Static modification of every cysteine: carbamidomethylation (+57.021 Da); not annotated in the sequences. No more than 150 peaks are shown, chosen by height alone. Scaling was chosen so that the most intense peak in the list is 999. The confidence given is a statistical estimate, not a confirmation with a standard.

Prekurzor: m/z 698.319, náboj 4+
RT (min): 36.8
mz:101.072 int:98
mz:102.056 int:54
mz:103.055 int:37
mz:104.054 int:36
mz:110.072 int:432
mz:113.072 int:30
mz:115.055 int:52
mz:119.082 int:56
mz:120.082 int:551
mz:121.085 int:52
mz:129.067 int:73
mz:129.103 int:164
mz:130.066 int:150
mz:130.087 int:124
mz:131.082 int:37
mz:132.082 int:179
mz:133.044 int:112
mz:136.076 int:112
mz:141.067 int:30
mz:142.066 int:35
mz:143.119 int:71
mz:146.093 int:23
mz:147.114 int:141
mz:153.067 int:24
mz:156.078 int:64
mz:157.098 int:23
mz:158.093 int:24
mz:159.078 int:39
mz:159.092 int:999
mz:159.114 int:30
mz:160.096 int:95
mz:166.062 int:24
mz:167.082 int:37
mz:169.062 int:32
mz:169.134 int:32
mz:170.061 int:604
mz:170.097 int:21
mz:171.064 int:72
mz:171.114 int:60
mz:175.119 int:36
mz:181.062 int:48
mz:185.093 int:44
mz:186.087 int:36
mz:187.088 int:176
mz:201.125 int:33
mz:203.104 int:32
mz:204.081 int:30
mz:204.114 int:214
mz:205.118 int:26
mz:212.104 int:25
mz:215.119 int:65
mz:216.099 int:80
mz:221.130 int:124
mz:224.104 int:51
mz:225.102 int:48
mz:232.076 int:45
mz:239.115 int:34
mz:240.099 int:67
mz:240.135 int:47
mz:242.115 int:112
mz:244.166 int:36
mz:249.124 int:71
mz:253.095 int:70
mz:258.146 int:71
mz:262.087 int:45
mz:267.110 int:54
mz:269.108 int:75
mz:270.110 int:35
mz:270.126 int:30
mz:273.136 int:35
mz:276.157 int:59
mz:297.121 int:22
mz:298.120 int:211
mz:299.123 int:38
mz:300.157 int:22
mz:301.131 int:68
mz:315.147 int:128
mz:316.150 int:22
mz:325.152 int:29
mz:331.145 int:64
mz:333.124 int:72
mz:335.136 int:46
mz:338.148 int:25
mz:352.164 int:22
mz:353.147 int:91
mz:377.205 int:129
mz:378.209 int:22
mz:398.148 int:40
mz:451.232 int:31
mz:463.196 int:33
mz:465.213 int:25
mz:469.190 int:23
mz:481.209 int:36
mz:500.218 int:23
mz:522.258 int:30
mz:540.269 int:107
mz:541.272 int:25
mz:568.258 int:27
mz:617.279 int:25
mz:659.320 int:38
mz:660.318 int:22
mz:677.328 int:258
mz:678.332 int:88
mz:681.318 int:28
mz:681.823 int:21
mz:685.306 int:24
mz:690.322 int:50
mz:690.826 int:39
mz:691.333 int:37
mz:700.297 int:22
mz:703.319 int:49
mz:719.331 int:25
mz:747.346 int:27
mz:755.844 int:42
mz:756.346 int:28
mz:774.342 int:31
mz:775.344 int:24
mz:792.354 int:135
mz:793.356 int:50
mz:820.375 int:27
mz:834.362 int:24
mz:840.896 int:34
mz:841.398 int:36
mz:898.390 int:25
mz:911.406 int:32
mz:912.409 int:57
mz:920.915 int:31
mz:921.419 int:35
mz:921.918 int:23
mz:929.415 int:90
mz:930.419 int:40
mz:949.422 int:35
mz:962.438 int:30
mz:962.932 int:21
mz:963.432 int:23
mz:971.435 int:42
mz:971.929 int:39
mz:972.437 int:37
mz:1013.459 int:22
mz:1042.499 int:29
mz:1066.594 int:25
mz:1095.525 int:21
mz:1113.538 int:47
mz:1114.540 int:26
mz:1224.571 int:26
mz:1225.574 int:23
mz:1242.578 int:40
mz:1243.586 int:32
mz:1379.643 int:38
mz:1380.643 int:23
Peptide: WQQGTTFTCAVMHEALHN[Deamidated]HYTEK
Certainty: firm
Next best: n/a
Mods: deamidation on N18; Molecular formula: C122H176N34O38S2; Bonds covered: 16 of 22
What each peak is: 101.072 [imm(Q)]; 102.056 [imm(E)]; 104.054 [imm(M)]; 110.072 [imm(H)]; 120.082 [imm(F)]; 121.085 [imm(F)+i]; 129.103 [y1-H2O]; 130.087 [y1-NH3]; 131.082 [int. GT-CO]; 133.044 [imm(C(cam))]; 136.076 [imm(Y)]; 141.067 [int. GT-H2O]; 143.119 [int. AV-CO]; 147.114 [y1]; 158.093 [int. QG-CO]; 159.078 [int. GT]; 159.092 [imm(W)]; 160.096 [imm(W)+i]; 171.114 [int. AV]; 185.093 [int. TT-H2O]; 186.087 [int. QG]; 203.104 [int. TT]; 204.081 [int. CA-CO]; 221.130 [int. TF-CO]; 232.076 [int. CA]; 239.115 [int. HE-CO]; 249.124 [int. TF]; 253.095 [int. HN[Deamidated]]; 258.146 [y2-H2O]; 262.087 [int. TC]; 267.110 [int. HE]; 269.108 [int. MH]; 273.136 [int. HY-CO]; 276.157 [y2]; 298.120 [b2-NH3]; 299.123 [b2-NH3+i]; 301.131 [int. HY]; 315.147 [b2]; 316.150 [b2+i]; 331.145 [int. CAV]; 333.124 [int. TCA]; 338.148 [int. HEA]; 377.205 [y3]; 378.209 [y3+i]; 398.148 [int. MHE]; 451.232 [int. HEAL]; 465.213 [y7²⁺]; 469.190 [int. MHEA]; 522.258 [y4-H2O]; 540.269 [y4]; 541.272 [y4+i]; 659.320 [y5-H2O]; 660.318 [y5-H2O+i]; 677.328 [y5]; 678.332 [y5+i]; 681.318 [y11-H2O²⁺]; 681.823 [y11-H2O²⁺+i]; 690.322 [y11²⁺]; 690.826 [y11²⁺+i]; 691.333 [y11²⁺+2i]; 755.844 [y12²⁺]; 756.346 [y12²⁺+i]; 774.342 [y6-H2O]; 775.344 [y6-H2O+i]; 792.354 [y6]; 793.356 [y6+i]; 840.896 [y14²⁺]; 841.398 [y14²⁺+i]; 911.406 [y7-H2O]; 920.915 [y15²⁺]; 921.419 [y15²⁺+i]; 921.918 [y15²⁺+2i]; 929.415 [y7]; 930.419 [y7+i]; 962.438 [y16-H2O²⁺]; 962.932 [y16-H2O²⁺+i]; 963.432 [y16-H2O²⁺+2i]; 971.435 [y16²⁺]; 971.929 [y16²⁺+i]; 972.437 [y16²⁺+2i]; 1042.499 [y8]; 1095.525 [y9-H2O]; 1113.538 [y9]; 1114.540 [y9+i]; 1224.571 [y10-H2O]; 1225.574 [y10-H2O+i]; 1242.578 [y10]; 1243.586 [y10+i]; 1379.643 [y11]; 1380.643 [y11+i]

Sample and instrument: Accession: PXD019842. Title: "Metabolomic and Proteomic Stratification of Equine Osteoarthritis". Taxonomy: Equus caballus. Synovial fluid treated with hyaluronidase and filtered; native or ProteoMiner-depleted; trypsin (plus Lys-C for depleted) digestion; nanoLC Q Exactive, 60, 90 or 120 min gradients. The sample: material: synovial fluid; extract: native (no depletion). Digestion protease: trypsin. The instrument used was Q Exactive.